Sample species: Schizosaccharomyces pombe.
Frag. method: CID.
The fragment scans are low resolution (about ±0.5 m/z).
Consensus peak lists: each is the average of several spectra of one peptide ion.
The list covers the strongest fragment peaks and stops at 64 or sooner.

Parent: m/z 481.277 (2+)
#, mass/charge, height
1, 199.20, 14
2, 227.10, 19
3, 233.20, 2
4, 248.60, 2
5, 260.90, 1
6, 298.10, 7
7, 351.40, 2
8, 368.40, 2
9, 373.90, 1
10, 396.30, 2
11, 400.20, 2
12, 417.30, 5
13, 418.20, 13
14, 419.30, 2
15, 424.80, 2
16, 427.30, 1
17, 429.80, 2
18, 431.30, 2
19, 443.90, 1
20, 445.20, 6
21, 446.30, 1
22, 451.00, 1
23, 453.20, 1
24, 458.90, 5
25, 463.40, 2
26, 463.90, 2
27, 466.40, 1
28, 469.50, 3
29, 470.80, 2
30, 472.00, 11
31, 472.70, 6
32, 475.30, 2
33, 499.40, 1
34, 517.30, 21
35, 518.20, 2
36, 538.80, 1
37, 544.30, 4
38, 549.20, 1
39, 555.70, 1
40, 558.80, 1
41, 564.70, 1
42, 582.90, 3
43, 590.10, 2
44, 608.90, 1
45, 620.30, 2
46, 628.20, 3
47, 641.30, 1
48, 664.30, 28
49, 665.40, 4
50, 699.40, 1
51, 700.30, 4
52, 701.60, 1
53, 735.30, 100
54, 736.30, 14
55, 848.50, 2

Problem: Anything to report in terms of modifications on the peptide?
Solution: None to report.

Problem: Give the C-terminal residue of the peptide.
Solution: Arginine (R)

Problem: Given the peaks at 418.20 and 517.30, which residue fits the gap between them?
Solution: Peak-to-peak difference 99.10; matches valine (V), residue mass 99.07.

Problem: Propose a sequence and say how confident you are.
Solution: LLAFVNER - 99%

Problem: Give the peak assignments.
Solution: a2 = 199.20, b2 = 227.10, b3 = 298.10, a4 = 417.30, y3 = 418.20, y3 13C = 419.30, b4 = 445.20, b4 13C = 446.30, parent-H2O++ = 472.00, y4 = 517.30, y4 13C = 518.20, b5 = 544.30, y5 = 664.30, y5 13C = 665.40, y6 = 735.30, y6 13C = 736.30

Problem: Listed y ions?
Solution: y3, y4, y5 and y6.